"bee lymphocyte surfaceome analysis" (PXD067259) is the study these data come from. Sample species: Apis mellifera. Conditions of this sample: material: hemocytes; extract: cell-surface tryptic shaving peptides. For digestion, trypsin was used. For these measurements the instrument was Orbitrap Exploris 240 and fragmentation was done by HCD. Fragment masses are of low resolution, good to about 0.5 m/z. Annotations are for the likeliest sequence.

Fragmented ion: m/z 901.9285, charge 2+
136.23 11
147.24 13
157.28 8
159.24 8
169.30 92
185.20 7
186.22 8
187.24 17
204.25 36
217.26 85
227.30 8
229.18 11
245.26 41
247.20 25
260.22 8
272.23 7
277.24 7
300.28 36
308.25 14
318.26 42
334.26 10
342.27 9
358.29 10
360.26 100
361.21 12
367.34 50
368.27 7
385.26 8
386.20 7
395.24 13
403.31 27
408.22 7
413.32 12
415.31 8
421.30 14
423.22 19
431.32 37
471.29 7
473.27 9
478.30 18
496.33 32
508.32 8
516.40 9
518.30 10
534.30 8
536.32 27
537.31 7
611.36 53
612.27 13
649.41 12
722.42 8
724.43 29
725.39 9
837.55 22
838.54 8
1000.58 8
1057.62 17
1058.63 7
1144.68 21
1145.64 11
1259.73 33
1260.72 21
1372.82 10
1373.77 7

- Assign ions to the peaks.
  136.23 [Y immonium]; 147.24 [y1]; 186.22 [y2-18]; 187.24 [y2-17]; 204.25 [y2]; 217.26 [a2]; 227.30 [b2-18]; 245.26 [b2]; 342.27 [b3-18]; 360.26 [b3]; 361.21 [b3 iso1]; 367.34 [y3]; 368.27 [y3 iso1]; 403.31 [a4]; 413.32 [b4-18]; 431.32 [b4]; 478.30 [y4-18]; 496.33 [y4]; 516.40 [a5]; 611.36 [y5]; 612.27 [y5 iso1]; 722.42 [y13(2+)]; 724.43 [y6]; 725.39 [y6 iso1]; 837.55 [y7]; 838.54 [y7 iso1]; 1000.58 [y8]; 1057.62 [y9]; 1058.63 [y9 iso1]; 1144.68 [y10]; 1145.64 [y10 iso1]; 1259.73 [y11]; 1260.72 [y11 iso1]; 1372.82 [y12]; 1373.77 [y12 iso1]

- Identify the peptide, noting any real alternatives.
  LMDAIDSGYLIDEYGK
Confidence: confident, 99%

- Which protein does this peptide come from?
  Hexamerin 70c (Hex70c, A0A8U1C2Y4), residues 336 to 351.